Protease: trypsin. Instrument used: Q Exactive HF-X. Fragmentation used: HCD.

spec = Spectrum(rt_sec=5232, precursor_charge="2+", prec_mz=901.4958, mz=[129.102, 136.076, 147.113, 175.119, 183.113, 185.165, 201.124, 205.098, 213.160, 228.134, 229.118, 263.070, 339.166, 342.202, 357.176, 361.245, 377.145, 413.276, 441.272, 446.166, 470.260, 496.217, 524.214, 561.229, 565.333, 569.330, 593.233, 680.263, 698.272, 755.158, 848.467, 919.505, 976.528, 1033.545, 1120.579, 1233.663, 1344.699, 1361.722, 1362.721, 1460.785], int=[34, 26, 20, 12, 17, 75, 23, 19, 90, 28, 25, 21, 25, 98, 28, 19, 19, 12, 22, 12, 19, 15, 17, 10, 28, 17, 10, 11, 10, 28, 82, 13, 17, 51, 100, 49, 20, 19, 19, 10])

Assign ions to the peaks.
147.113 [y1 +K]; 361.245 [y3 +TL]; 565.333 [y5 +GF]; 848.467 [y7 +PW]; 919.505 [y8 +A]; 976.528 [y9 +G]; 1033.545 [y10 +G]; 1120.579 [y11 +S]; 1233.663 [y12 +L]; 1361.722 [y13 +Q]; 1460.785 [y14 +V]; 213.160 [b2 +LV]; 342.202 [b3 +E]; 441.272 [b4 +V]; 569.330 [b5 +Q]; 129.102 [y1-H2O]; 1344.699 [y13-NH3]; 185.165 [a2]; 413.276 [a4]; 183.113 [int(LS-H2O)]; 201.124 [int(LS)]; 205.098 [int(GF)]; 228.134 [int(VQ)]; 229.118 [int(VE)]; 339.166 [int(EVQ-H2O)]; 357.176 [int(EVQ)]; 470.260 [int(EVQL)]; 1362.721 [y13 13C]

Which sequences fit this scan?
LVEVQLSGGAPWGFTLK (99%)

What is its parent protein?
Protein Shroom2 (Shroom2, A2ALU4), residues 26 to 42.